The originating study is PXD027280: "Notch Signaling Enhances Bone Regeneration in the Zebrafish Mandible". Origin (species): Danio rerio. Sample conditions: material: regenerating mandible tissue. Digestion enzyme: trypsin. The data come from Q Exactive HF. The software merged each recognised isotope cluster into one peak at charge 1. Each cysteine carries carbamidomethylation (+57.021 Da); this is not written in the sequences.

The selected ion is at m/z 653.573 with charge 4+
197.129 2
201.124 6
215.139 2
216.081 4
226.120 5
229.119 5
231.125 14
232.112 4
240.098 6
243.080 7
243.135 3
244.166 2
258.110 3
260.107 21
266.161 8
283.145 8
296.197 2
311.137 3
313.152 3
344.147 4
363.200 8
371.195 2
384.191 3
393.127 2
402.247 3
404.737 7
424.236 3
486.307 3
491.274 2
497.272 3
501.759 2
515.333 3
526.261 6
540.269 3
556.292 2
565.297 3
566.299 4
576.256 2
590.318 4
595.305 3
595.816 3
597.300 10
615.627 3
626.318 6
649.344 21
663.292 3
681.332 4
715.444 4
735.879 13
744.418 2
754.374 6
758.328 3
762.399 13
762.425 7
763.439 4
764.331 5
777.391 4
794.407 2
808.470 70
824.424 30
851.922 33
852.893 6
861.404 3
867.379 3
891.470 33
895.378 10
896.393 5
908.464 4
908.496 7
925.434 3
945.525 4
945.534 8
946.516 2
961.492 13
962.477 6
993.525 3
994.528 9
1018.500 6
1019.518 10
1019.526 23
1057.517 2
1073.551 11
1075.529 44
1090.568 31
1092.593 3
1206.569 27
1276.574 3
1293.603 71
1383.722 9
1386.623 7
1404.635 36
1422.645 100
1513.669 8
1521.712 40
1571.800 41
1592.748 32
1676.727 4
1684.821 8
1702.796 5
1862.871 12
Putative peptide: KHPQSALEQAVESMGGHLNAYTSR (prob. 0.99)
Modified residues: none; Elemental formula: C110H175N35O37S; Calculated monoisotopic mass: 2610.2609 Da; Bonds covered: 17 of 23
Peak labels:
internal VE-CO 201.12
internal LE-CO 215.14
internal PQ 226.12
internal VE 229.12
internal EQ-H2O 240.10
internal LE 243.14
internal EQ 258.11
b2 266.16
internal PQS 313.15
y3 363.20
internal LEQ 371.20
internal PQSA 384.19
b4 491.27
internal PQSAL 497.27
b9-NH3²⁺ 501.76
y4 526.26
y5 597.30
internal PQSALE 626.32
b6 649.34
b7-H2O 744.42
b7 762.43
y7 824.42
b8 891.47
y17²⁺ 925.43
y8 961.49
y9 1018.50
b9 1019.53
y10-H2O 1057.52
y10 1075.53
b10 1090.57
y11 1206.57
y12-NH3 1276.57
y12 1293.60
y13-H2O 1404.64
y13 1422.65
y14 1521.71
y15 1592.75
y16-H2O 1702.80